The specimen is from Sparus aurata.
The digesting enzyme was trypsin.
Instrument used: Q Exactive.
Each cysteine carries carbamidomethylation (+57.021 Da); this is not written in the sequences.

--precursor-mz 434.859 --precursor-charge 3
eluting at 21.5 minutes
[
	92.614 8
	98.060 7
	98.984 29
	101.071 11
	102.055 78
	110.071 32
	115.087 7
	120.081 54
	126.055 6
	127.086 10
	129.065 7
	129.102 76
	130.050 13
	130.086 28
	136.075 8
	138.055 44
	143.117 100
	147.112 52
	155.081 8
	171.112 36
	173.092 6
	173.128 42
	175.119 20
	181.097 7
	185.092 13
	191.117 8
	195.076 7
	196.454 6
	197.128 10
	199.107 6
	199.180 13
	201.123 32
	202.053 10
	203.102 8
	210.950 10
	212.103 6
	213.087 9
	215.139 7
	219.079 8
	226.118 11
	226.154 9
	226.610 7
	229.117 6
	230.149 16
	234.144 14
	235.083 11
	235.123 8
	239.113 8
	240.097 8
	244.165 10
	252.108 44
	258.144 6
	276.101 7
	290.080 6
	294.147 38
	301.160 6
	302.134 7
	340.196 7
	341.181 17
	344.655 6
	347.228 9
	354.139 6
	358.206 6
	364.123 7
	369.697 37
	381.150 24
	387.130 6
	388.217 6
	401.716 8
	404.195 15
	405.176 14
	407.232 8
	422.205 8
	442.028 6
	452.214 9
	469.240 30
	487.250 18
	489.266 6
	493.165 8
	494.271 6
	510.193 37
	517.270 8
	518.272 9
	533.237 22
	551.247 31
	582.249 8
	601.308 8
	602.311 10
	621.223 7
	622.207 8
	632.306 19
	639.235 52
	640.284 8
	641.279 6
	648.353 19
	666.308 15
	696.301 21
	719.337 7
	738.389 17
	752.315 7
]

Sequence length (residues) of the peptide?
A total of 10 residues.

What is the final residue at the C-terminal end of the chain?
That is lysine (K).

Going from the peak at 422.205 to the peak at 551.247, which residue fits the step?
The observed gap, 129.042, agrees with the residue mass of glutamate (E), 129.043.

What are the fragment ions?
147.112	y1 +K
294.147	y2 +M[Oxidation]
422.205	y3 +Q
551.247	y4 +E
252.108	b2 +NH
381.150	b3 +E
510.193	b4 +E
639.235	b5 +E
752.315	b6 +L
129.102	y1-18
130.086	y1-17
230.149	y2-64
358.206	y3-64
404.195	y3-18
405.176	y3-17
487.250	y4-64
533.237	y4-18
235.083	b2-17
364.123	b3-17
493.165	b4-17
621.223	b5-18
622.207	b5-17
101.071	immonium Q
102.055	immonium E
110.071	immonium H

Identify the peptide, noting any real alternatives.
{"NHEEELEQM[Oxidation]K": 0.99}

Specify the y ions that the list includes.
y1, y2, y3 and y4.

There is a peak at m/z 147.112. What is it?
The annotation at m/z 147.112 is y1, which stands for the last residue (K), charge 1+.

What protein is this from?
Si:ch211-243g18.2 (si:ch211-243g18.2, A0A671XZM5), residues 207 to 216.